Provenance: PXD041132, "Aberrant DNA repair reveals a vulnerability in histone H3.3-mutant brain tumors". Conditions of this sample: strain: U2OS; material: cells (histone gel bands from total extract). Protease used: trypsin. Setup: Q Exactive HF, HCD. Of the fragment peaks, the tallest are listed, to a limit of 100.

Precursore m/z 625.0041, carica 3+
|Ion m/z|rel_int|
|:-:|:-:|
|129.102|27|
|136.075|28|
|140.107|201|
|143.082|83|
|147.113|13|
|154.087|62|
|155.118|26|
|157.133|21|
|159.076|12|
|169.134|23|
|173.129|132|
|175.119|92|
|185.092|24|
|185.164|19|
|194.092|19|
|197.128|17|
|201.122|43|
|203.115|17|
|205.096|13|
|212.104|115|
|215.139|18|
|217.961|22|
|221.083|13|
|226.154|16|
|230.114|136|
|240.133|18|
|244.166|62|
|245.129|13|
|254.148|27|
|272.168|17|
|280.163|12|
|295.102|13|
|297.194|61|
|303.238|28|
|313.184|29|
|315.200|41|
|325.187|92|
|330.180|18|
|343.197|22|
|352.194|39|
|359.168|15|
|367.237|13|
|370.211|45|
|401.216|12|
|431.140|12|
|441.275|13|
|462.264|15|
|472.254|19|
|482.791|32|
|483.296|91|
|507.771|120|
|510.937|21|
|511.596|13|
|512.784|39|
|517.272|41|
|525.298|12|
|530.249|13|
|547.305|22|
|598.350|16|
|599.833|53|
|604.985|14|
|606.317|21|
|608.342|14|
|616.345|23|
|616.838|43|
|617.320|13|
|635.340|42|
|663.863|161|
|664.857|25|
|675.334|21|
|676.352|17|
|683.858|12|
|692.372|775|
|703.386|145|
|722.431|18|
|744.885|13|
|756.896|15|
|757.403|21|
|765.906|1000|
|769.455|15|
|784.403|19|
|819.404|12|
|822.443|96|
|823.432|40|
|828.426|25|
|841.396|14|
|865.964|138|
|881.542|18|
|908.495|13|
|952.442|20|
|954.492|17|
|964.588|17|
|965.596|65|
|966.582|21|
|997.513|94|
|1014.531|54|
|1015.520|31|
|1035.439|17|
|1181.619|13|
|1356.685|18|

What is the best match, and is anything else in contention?
AASIFGGAK(prop)PVDTAARER
Posterior probability: 0.90
Not ruled out: none close

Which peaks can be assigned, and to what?
175.119 → y1+ +R
703.386 → y6+
352.194 → y6++
1014.531 → y9+ +PVD
507.771 → y9++
599.833 → y10++ +K(prop)
663.863 → y12++ +GA
692.372 → y13++ +G
765.906 → y14++ +F
822.443 → y15++ +I
865.964 → y16++ +S
143.082 → b2+ +AA
230.114 → b3+ +S
343.197 → b4+ +I
997.513 → y9-NH3+
1181.619 → y10-NH3+
683.858 → y13-NH3++
756.896 → y14-H2O++
212.104 → b3-H2O+
325.187 → b4-H2O+
472.254 → b5-H2O+
159.076 → AS internal
169.134 → PV-CO internal
173.129 → SI-CO internal
197.128 → PV internal
201.122 → SI internal
205.096 → FG internal
370.211 → GGAK(prop) internal
757.403 → y14-H2O++ M+1

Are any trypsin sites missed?
Yes; the enzyme missed 1, after R16.

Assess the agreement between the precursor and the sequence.
Theoretical m/z 625.0024; mass error +2.7 ppm.

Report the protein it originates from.
Eukaryotic translation initiation factor 4B (EIF4B, P23588), residues 357 to 374.

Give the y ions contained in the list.
y1, y6, y9, y10, y12, y13, y14, y15 and y16.